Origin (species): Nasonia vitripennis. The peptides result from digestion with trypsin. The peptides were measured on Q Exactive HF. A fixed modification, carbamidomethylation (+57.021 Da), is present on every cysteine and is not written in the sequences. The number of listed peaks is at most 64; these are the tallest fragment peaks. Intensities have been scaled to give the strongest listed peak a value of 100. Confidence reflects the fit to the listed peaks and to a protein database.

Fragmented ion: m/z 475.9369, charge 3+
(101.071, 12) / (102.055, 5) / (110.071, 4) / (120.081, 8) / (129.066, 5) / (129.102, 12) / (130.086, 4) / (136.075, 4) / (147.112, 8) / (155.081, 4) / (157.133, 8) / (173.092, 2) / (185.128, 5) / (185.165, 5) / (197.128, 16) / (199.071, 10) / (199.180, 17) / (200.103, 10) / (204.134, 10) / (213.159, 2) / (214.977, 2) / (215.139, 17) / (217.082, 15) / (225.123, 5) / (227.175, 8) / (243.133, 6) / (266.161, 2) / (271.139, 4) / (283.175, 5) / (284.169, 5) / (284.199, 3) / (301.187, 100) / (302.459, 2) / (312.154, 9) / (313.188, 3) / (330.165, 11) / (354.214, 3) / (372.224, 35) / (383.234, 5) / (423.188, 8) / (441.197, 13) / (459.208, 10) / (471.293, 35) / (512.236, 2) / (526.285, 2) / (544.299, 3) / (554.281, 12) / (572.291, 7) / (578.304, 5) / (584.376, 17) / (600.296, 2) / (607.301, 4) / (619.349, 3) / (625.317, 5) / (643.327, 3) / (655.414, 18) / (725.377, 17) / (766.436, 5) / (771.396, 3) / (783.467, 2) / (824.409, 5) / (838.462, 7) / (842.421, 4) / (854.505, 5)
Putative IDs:
* ELSEIAQAIVAPGK (99%)
Theoretical neutral mass: 1424.7875 Da; Error: +1.0 ppm; Backbone bonds with an ion: 12 of 13; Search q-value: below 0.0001; Neutral mass: 1424.789 Da
Explained peaks:
(101.071, 12) [Q immonium] / (102.055, 5) [a1+] / (110.071, 4) [?] / (120.081, 8) [?] / (129.066, 5) [?] / (129.102, 12) [y1-H2O+] / (130.086, 4) [y1-NH3+] / (136.075, 4) [?] / (147.112, 8) [y1+] / (155.081, 4) [int PG] / (157.133, 8) [int IA-CO] / (173.092, 2) [?] / (185.128, 5) [int IA] / (185.165, 5) [int IV-CO] / (197.128, 16) [?] / (199.071, 10) [int SE-H2O] / (199.180, 17) [?] / (200.103, 10) [int AQ] / (204.134, 10) [y2+] / (213.159, 2) [int IV] / (214.977, 2) [?] / (215.139, 17) [a2+] / (217.082, 15) [int SE] / (225.123, 5) [b2-H2O+] / (227.175, 8) [?] / (243.133, 6) [b2+] / (266.161, 2) [?] / (271.139, 4) [int AQA] / (283.175, 5) [y3-H2O+] / (284.169, 5) [?] / (284.199, 3) [?] / (301.187, 100) [y3+] / (302.459, 2) [?] / (312.154, 9) [b3-H2O+] / (313.188, 3) [int IAQ] / (330.165, 11) [b3+] / (354.214, 3) [y4-H2O+] / (372.224, 35) [y4+] / (383.234, 5) [?] / (423.188, 8) [?] / (441.197, 13) [b4-H2O+] / (459.208, 10) [b4+] / (471.293, 35) [y5+] / (512.236, 2) [?] / (526.285, 2) [?] / (544.299, 3) [a5+] / (554.281, 12) [b5-H2O+] / (572.291, 7) [b5+] / (578.304, 5) [?] / (584.376, 17) [y6+] / (600.296, 2) [?] / (607.301, 4) [?] / (619.349, 3) [?] / (625.317, 5) [b6-H2O+] / (643.327, 3) [b6+] / (655.414, 18) [y7+] / (725.377, 17) [?] / (766.436, 5) [y8-NH3+] / (771.396, 3) [b7+] / (783.467, 2) [y8+] / (824.409, 5) [b8-H2O+] / (838.462, 7) [?] / (842.421, 4) [b8+] / (854.505, 5) [y9+]